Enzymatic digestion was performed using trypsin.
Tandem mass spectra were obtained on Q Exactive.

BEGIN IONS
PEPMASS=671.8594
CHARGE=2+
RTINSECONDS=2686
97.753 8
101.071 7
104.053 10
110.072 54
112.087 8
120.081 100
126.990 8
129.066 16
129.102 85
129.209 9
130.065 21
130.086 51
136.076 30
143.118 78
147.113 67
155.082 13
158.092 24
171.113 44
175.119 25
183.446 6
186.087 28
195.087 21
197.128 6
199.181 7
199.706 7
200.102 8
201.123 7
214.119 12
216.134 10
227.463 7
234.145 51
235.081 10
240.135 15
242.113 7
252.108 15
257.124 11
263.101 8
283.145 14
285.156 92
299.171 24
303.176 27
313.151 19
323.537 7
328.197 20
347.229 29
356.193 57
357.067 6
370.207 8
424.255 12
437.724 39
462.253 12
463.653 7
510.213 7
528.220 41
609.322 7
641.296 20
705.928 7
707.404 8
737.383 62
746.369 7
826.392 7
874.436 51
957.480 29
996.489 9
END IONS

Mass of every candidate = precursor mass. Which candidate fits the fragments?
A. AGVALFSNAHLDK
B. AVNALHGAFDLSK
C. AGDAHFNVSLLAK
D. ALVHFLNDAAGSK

Choose B, AVNALHGAFDLSK.

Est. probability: 99%
Annotation:
101.071	internal GA-CO
110.072	immonium H
120.081	immonium F
129.066	internal GA
129.102	y1-H2O
130.086	y1-NH3
143.118	a2
147.113	y1
158.092	internal NA-CO
171.113	b2
186.087	internal NA
195.087	internal HG
201.123	internal LS
214.119	internal VN
216.134	y2-H2O
234.145	y2
263.101	internal FD
285.156	b3
299.171	internal NAL
328.197	a4
347.229	y3
356.193	b4
437.724	y8^2
462.253	y4
609.322	y5
737.383	y7
874.436	y8
996.489	b10